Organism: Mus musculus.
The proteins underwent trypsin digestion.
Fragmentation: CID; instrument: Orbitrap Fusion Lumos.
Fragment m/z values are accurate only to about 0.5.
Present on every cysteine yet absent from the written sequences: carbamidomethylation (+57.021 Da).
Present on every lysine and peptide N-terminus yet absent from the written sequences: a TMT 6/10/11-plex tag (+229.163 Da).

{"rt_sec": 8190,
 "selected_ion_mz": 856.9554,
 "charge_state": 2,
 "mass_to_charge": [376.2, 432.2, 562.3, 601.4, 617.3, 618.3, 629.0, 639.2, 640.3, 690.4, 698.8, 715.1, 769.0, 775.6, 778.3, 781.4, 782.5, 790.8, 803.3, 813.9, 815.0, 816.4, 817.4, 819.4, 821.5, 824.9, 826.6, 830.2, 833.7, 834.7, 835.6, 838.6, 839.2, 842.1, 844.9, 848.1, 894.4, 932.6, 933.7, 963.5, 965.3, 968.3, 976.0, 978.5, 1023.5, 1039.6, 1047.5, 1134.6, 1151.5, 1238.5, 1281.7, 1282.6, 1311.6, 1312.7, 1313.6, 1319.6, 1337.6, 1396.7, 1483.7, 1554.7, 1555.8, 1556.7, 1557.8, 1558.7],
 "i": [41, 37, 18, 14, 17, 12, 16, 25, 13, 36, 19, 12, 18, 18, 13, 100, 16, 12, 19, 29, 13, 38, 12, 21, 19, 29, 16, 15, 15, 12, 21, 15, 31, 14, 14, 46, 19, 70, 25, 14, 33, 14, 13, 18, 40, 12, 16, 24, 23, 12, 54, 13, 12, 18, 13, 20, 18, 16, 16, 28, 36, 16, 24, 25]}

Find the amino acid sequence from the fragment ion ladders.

Since the precursor at m/z 856.9554 has charge 2+, its neutral mass is 1711.896 Da.

With water plus a proton (19.018) as the starting point, the y ladder from the C-terminus reads:
y1 376.2: +357.2 = K(+229.16)
y? 562.3: +186.1 = a gap that fits W, or A + D, or E + G, or S + V (order open)
y? 690.4: +128.1 = Q
y? 819.4: +129.0 = E
y? 932.6: +113.2 = L/I
y? 1047.5: +114.9 = D
y? 1134.6: +87.1 = S
y? 1281.7: +147.1 = F
y? 1396.7: +115.0 = D
Remaining mass between the last y ion and MH+: 316.2 = S with the terminal +229.16

From a start of one proton (1.007), the b ions read from the N-terminal end:
b2 432.2: +431.2 = a gap that fits A + M, or D + S, or T + T, after taking off the terminal +229.16 (order open)
b? 781.4: +349.2 = a gap that fits W + Y (order open)
b? 894.4: +113.0 = L/I
b? 1023.5: +129.1 = E
b? 1151.5: +128.0 = Q
b? 1238.5: +87.0 = S
b? 1337.6: +99.1 = V
The last b ion falls 357.3 short of MH+ minus water, which corresponds to K(+229.16)

Peptide matched to the spectrum: SDFSDLEQSVK, computed mass 1711.903 Da. Telling L from I takes more than these masses.

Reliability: near certain
Fragment annotation: b5 (781.4); y6 (932.6); y9 (1281.7); precursor-18^2+ (848.1); y1 (376.2); b7 (1023.5); b2 (432.2); y4 (690.4); y6 iso1 (933.7); y8 (1134.6); b8 (1151.5); y5 (819.4); b10-18 (1319.6); y10^2+ (698.8); b6 (894.4); b10 (1337.6); y3 (562.3); y7 (1047.5); b5 iso1 (782.5); y10 (1396.7); y9 iso1 (1282.6); b9 (1238.5)